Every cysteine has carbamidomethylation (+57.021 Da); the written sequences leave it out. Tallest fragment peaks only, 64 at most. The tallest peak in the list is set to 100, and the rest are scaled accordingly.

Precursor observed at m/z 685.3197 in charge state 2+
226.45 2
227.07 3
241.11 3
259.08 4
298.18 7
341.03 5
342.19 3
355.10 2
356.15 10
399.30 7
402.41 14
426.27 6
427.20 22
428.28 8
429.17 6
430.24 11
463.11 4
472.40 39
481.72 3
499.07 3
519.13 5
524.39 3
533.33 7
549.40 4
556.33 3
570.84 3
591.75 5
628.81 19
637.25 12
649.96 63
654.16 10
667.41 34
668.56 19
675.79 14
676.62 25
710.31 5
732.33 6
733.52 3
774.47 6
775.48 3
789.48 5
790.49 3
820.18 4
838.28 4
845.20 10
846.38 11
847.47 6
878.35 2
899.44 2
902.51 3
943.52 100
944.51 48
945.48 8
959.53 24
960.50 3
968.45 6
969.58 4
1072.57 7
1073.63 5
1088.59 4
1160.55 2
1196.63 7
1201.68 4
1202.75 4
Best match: APEEPGGGGTDGVAR (99%)
Modified residues: none; Elemental formula: C55H88N18O23; Matched intensity: 58%; Bond coverage: 8 of 14; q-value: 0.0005; Source protein: Kinesin-like protein KIF26A (KIF26A, Q9ULI4); Location: 964-978; Order taken from the database: G8-D11, G12-R15
Annotated peaks:
943.52 y11
649.96 y14++
944.51 y11 isotope
472.40 y11++
676.62 p-H2O++
427.20 b4
402.41 y4
846.38 y10
428.28 b4 isotope
399.30 a4
298.18 b3
1072.57 y12
847.47 y10 isotope
732.33 y8
968.45 b11
789.48 y9
1073.63 y12 isotope
1201.68 y13
969.58 b11 isotope
733.52 y8 isotope
790.49 y9 isotope
524.39 b5

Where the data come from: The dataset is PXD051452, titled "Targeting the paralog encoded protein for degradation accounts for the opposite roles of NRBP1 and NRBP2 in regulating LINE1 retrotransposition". Taxon: Homo sapiens. Sample conditions: strain: MCF-7; material: cells; extract: immunoprecipitate, in-gel trypsin digest. Digestion: trypsin. Fragments were measured at unit resolution, so match them within 0.5 m/z.